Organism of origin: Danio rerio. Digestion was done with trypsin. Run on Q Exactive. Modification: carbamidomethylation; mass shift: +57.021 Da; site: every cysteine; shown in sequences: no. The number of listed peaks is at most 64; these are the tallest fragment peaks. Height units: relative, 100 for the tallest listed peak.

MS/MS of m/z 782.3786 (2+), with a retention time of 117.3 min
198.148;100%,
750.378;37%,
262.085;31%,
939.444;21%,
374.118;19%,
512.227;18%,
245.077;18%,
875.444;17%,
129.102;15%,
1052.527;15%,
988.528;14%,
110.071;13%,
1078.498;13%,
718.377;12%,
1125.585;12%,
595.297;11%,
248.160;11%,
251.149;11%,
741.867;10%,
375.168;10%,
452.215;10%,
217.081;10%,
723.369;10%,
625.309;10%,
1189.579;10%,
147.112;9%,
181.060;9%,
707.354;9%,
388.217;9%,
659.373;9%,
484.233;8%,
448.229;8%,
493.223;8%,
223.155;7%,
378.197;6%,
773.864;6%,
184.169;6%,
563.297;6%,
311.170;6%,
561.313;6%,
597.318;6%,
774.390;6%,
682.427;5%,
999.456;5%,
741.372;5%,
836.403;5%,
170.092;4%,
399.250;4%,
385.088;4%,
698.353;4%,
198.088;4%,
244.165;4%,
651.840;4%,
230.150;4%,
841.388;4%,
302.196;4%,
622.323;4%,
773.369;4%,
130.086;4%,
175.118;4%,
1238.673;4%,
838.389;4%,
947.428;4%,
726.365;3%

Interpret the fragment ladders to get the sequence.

Converting the precursor at m/z 782.3786 (2+) to neutral mass gives 1562.743 Da.

y ions in order from the C-terminus, measured from water plus a proton (19.018):
y1 147.112: +128.094 = K
y2 248.160: +101.048 = T
y4 452.215: +204.055 = a gap, perhaps G + M(+15.99)
y6 622.323: +170.108 = a gap, perhaps A + V, or G + L/I
y7 723.369: +101.046 = T
y8 838.389: +115.020 = D
y9 939.444: +101.055 = T
y10 1052.527: +113.083 = L/I
y11 1189.579: +137.052 = H
Gap from the last y ion to MH+: 374.17 = an unassigned stretch

b series, N-terminal residue first, counted from a proton (1.007):
b2 262.085: +261.078 = a gap, perhaps C(+57.02) + T, or M(+15.99) + N
b3 375.168: +113.083 = L/I
b4 512.227: +137.059 = H
b5 625.309: +113.082 = L/I
b6 726.365: +101.056 = T
b7 841.388: +115.023 = D
b9 999.456: +158.068 = a gap, perhaps A + S, or G + T

The complement of y 622.323 lies 57.02 from b 999.456: G
The complement of y 452.215 lies 113.09 from b 999.456: L/I

Reading, N- to C-terminus: <gap 261.078>LHLTDTGL<gap 204.055>TK (unresolved stretches are given as masses). Leu and Ile weigh the same, so both are written L.

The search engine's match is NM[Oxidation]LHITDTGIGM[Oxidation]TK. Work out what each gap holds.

261.078 = NM[Oxidation] (calculated 261.078)
204.055 = GM[Oxidation] (calculated 204.057)
The peptide's calculated mass is 1562.743 Da.

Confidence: 0.99
Annotated peaks: 110.071 immonium H | 129.102 y1-H2O | 130.086 y1-NH3 | 147.112 y1 | 198.088 b2-CH4SO | 230.150 y2-H2O | 248.160 y2 | 262.085 b2 | 311.170 b3-CH4SO | 375.168 b3 | 388.217 y4-CH4SO | 448.229 b4-CH4SO | 452.215 y4 | 484.233 a4 | 512.227 b4 | 561.313 b5-CH4SO | 563.297 y11-CH4SO 2+ | 595.297 y11 2+ | 597.318 a5 | 622.323 y6 | 625.309 b5 | 651.840 y12 2+ | 659.373 y7-CH4SO | 723.369 y7 | 726.365 b6 | 750.378 precursor-CH4SO 2+ | 773.369 precursor-H2O 2+ | 773.864 precursor-NH3 2+ | 838.389 y8 | 841.388 b7 | 875.444 y9-CH4SO | 939.444 y9 | 988.528 y10-CH4SO | 999.456 b9 | 1052.527 y10 | 1125.585 y11-CH4SO | 1189.579 y11 | 1238.673 y12-CH4SO
Likely also present: DEEINQETIDSSGK, charge 2, m/z 782.85; its peaks: 245.077 b2 | 374.118 b3 | 378.197 y4 | 493.223 y5 | 707.354 y7 | 836.403 y8 | 1078.498 y10